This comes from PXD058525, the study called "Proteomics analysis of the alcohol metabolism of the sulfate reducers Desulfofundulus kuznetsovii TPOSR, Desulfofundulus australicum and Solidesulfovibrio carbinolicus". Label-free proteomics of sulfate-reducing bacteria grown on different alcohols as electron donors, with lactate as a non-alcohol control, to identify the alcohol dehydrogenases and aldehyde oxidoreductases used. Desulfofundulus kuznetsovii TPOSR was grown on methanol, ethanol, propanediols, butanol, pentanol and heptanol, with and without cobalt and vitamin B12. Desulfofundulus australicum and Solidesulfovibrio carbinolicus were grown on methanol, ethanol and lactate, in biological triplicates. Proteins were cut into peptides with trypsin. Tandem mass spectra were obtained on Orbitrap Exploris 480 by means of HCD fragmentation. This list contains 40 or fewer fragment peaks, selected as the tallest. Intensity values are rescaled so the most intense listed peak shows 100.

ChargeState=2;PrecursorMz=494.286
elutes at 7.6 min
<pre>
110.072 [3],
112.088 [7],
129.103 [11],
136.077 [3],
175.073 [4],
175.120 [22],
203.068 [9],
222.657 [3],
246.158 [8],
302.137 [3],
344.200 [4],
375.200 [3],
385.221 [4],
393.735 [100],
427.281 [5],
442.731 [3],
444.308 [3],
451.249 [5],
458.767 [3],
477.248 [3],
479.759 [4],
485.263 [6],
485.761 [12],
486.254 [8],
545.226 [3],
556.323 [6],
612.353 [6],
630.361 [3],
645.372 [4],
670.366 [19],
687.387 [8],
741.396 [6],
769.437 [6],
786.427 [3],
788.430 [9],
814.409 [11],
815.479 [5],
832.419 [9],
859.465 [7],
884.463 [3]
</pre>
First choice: KATGLDQVR
Est. probability: 99%
Mods: none
Monoisotopic mass: 986.5509 Da
Measured neutral mass: 986.557 Da
Residues whose order the peaks leave open: L5-V8
Labelled peaks: 175.120 y1, 788.430 y7, 687.387 y6, 112.088 imm. R-NH3, 859.465 y8, 612.353 y5-H2O, 385.221 y3-NH3, 630.361 y5